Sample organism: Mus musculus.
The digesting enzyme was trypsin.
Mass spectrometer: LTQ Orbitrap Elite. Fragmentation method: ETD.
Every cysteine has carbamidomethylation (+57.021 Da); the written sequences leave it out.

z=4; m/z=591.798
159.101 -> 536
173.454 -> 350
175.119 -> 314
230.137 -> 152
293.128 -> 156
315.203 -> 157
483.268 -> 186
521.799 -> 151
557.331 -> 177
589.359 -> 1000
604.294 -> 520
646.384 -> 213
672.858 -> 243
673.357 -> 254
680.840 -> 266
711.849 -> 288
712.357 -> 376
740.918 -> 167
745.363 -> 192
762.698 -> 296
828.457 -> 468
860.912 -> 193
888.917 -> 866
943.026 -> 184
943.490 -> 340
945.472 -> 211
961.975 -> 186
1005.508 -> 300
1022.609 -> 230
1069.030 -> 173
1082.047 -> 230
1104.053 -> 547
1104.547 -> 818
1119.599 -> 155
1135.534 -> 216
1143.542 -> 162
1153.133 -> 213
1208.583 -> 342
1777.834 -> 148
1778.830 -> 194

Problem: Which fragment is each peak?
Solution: 159.101 (z1) | 175.119 (y1) | 230.137 (z2) | 315.203 (c3) | 557.331 (c5) | 589.359 (z5) | 604.294 (z11 2+) | 646.384 (z6) | 680.840 (c12 2+) | 711.849 (z13 2+) | 745.363 (c13 2+) | 828.457 (c7) | 888.917 (c16 2+) | 943.490 (c8) | 945.472 (c17 2+) | 1005.508 (z9) | 1104.053 (c20 2+) | 1104.547 (c20 2+ M+1) | 1208.583 (z11+H)

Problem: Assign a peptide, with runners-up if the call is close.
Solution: SLPELDRDKSDSETEGLVFAR, probability 99%

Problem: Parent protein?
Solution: Erythrocyte membrane protein band 4.1 like 1 (Epb41l1, E9PV14), residues 1316 to 1336.